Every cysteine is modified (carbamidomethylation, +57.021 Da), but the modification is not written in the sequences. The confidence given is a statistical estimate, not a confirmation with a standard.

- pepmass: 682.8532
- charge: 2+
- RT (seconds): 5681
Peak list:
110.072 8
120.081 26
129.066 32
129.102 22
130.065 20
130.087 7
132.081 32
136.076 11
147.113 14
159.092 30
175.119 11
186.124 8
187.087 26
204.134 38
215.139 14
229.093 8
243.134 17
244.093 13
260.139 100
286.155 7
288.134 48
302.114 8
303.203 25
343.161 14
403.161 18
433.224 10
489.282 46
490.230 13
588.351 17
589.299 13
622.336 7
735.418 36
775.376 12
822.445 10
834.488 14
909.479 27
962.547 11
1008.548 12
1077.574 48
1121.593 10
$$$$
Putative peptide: TWDQVFVWVGK
Chance of being right: 99%
Lower-ranked matches: none close
Modified residues: none; Elemental formula: C67H93N15O16; Calculated mass: 1363.6925 Da; Intensity explained: 68%; Bonds covered: 9 of 10; Protein's organism: Homo sapiens; Observed mass: 1363.692 Da; Order taken from the database: T1-W2
Identified fragments: 147.113 y1+; 204.134 y2+; 303.203 y3+; 489.282 y4+; 588.351 y5+; 735.418 y6+; 834.488 y7+; 962.547 y8+; 1077.574 y9+; 288.134 b2+; 403.161 b3+; 129.102 y1-H2O+; 130.087 y1-NH3+; 186.124 y2-H2O+; 260.139 a2+; 244.093 int DQ; 286.155 int VW; 302.114 int WD; 343.161 int DQV; 433.224 int FVW; 490.230 int DQVF; 120.081 immonium F; 159.092 immonium W

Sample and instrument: In terms of species, the sample is from Homo sapiens. Experimental condition: material: kidney tissue; method: LC-MS/MS, Q Exactive HF. Peptide fragmentation: HCD.